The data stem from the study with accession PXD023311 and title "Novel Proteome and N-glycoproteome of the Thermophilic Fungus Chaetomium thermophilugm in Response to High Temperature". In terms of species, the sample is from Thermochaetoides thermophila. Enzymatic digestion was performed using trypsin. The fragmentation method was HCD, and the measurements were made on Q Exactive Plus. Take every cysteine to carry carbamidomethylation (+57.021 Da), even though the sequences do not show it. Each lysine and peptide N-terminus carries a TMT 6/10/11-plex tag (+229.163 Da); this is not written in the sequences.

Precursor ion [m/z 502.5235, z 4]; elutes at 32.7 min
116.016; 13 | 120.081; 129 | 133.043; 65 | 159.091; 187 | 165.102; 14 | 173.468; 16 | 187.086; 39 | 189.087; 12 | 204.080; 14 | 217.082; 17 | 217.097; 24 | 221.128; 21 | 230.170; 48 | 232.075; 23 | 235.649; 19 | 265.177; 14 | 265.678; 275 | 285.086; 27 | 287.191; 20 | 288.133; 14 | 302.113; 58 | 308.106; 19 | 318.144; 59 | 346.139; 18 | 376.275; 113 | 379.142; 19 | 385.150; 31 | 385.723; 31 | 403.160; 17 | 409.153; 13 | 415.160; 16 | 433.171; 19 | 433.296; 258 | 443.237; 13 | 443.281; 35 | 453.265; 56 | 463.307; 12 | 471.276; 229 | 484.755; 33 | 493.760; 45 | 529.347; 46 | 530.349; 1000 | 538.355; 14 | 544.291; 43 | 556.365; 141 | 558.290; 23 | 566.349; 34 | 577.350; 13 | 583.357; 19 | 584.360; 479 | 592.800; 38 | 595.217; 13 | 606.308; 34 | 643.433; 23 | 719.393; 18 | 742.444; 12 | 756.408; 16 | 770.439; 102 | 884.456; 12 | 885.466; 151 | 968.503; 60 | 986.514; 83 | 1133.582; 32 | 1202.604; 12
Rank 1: GPSIWDTFCAIPGK
P(correct): 99%
Calculated monoisotopic mass: 2006.0701 Da; Precursor error: -2.6 ppm; Intensity explained: 83%; Bond coverage: 11 of 13; From protein: beta-glucosidase (CTHT_0070390, G0SHK8); Location: 28-41; Species: Chaetomium thermophilum; Observed mass: 2006.065 Da
Peak assignments: y1 376.28; y2 433.30; y3 530.35; y3^2 265.68; y4 643.43; b1 287.19; b3 471.28; b4 584.36; b5 770.44; b6 885.47; b7 986.51; b8 1133.58; b3-18 453.27; b4-18 566.35; b7-18 968.50; a3 443.28; a4 556.37; a5 742.44; int(DT-28) 189.09; int(CA-28) 204.08; int(DT) 217.08; int(CA) 232.08; int(WD) 302.11; int(FC) 308.11; int(FCA) 379.14; int(WDT-18) 385.15; int(WDT) 403.16; int(TFC) 409.15; imm F 120.08; imm C(cam) 133.04; imm W 159.09; whole tag 230.17